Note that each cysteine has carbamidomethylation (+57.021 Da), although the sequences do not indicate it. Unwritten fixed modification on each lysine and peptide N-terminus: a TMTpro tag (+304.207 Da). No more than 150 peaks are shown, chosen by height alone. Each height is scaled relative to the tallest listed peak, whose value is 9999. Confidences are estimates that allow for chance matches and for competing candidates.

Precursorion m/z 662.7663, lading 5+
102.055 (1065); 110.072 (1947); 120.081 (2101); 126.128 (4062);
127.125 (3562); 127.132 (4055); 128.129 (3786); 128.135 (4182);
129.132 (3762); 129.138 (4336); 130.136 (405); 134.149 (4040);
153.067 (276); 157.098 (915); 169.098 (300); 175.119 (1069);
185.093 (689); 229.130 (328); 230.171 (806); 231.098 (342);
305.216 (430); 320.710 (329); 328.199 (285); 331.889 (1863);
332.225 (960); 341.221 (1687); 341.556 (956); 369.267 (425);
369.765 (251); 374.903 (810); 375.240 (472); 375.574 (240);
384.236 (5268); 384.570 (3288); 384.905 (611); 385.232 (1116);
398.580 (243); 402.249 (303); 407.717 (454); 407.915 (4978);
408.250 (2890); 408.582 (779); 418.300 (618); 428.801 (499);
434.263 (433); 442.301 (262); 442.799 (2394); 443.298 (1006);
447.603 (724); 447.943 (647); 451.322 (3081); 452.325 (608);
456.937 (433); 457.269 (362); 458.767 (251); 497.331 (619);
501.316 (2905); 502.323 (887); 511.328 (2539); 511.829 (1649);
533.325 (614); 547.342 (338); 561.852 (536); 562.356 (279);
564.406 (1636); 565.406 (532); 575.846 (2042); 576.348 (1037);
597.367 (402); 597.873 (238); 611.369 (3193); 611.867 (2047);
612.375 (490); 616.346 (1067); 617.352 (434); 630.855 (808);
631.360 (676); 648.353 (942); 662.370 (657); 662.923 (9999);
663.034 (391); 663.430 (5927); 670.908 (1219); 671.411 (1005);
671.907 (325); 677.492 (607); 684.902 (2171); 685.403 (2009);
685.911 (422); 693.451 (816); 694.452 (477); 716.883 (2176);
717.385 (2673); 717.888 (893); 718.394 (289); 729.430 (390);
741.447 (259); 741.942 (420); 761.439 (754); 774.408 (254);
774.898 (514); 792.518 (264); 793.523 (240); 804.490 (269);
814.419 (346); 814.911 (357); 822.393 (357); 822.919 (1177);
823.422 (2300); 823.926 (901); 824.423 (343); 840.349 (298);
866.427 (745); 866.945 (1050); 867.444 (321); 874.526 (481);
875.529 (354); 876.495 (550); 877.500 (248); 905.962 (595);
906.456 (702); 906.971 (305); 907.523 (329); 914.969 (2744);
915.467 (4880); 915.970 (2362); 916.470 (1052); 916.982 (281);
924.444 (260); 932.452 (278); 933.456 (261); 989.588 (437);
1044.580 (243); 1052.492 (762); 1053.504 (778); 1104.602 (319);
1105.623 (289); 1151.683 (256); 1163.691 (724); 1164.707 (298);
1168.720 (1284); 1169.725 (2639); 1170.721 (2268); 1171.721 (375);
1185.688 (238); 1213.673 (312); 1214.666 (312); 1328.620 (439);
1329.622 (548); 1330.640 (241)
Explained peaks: 175.119: y1+ +R, 501.316: y5+, 616.346: y6+ +D, 729.430: y7+ +I, 876.495: y8+ +F, 989.588: y9+ +I, 1104.602: y10+ +D, 630.855: y11++ +R, 716.883: y13++ +GD, 774.408: y14++ +D, 822.919: y15++ +P, 914.969: y17++ +PS, 369.267: b1++ +K, 442.799: b2++ +F, 511.328: b3++ +H, 341.221: b3+++, 575.846: b4++ +E, 384.236: b4+++, 611.369: b5++ +A, 407.915: b5+++, 684.902: b6++ +F, 456.937: b6+++, 741.447: b7++ +I, 229.130: y2-NH3+, 328.199: y3-NH3+, 814.419: y15-NH3++, 905.962: y17-H2O++, 157.098: int GV, 185.093: int PS, 102.055: immonium E, 110.072: immonium H, 120.081: immonium F, 305.216: whole tag, 126.128: reporter, 127.125: reporter, 127.132: reporter, 128.129: reporter, 128.135: reporter, 129.132: reporter, 129.138: reporter, 130.136: reporter, 134.149: reporter, 341.556: b3+++ 13C, 369.765: b1++ 13C, 384.570: b4+++ 13C, 384.905: b4+++ 13C2, 408.250: b5+++ 13C, 408.582: b5+++ 13C2, 443.298: b2++ 13C, 457.269: b6+++ 13C, 502.323: y5+ 13C, 511.829: b3++ 13C, 576.348: b4++ 13C, 611.867: b5++ 13C, 612.375: b5++ 13C2, 617.352: y6+ 13C, 631.360: y11++ 13C, 685.403: b6++ 13C, 717.385: y13++ 13C, 717.888: y13++ 13C2, 718.394: y13++ 13C3, 741.942: b7++ 13C, 823.422: y15++ 13C, 823.926: y15++ 13C2, 824.423: y15++ 13C3, 877.500: y8+ 13C, 906.456: y17-H2O++ 13C, 915.467: y17++ 13C, 915.970: y17++ 13C2, 916.470: y17++ 13C3
Sequence: KFHEAFIPSPDGDRDIFIDGVVAR
Match confidence: 99%
Mods: only the fixed ones | Molecular formula: C139[13C]14H235N35[15N]4O42 | Precursor error: +4.5 ppm | Cleavages seen: 18 of 23 | From protein: DIS3-like exonuclease 2 (Dis3l2, Q8CI75) | Residues: 79-102 | Species: Mus musculus | Measured neutral mass: 3308.795 Da | Residues the ladder does not order: P8-S9, G12-D13, G20-A23

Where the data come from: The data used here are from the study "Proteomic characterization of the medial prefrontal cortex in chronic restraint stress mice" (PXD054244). Origin (species): Mus musculus. The protease here was trypsin. Run on Orbitrap Fusion Lumos.